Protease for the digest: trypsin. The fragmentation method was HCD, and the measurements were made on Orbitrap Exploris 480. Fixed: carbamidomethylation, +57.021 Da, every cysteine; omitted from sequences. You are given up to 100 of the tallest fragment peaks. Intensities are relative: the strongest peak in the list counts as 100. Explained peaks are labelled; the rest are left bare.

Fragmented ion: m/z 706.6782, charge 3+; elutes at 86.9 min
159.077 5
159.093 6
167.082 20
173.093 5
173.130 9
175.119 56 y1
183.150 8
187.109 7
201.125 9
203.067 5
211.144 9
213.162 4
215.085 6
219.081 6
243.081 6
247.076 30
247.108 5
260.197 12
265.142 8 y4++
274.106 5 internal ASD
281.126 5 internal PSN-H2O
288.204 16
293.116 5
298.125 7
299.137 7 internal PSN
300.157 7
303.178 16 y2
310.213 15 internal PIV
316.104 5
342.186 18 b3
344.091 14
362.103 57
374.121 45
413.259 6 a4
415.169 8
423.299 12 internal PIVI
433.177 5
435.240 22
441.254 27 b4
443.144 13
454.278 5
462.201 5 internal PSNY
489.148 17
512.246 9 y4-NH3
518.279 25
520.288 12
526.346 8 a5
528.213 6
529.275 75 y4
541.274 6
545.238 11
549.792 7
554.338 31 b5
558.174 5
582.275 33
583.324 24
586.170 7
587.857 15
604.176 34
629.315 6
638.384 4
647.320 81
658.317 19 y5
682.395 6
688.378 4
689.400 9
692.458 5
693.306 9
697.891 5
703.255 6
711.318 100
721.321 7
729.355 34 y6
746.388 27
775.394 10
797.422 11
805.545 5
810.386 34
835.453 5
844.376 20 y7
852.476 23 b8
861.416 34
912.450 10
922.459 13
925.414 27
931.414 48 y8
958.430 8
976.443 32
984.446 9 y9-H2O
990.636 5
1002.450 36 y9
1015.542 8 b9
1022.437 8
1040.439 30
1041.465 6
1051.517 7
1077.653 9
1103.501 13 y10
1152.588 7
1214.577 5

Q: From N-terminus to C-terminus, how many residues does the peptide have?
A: Residues: 19.

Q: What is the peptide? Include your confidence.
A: MPIVIPSNYTASDAEPEQR
Match confidence: 99%

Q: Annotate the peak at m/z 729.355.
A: It is y6 at m/z 729.355: the last 6 residues (AEPEQR), charge 1+.

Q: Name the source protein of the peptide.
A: tyrosinase (A0A8R2R5Q3), residues 177 to 195 (shared; other genes: 1).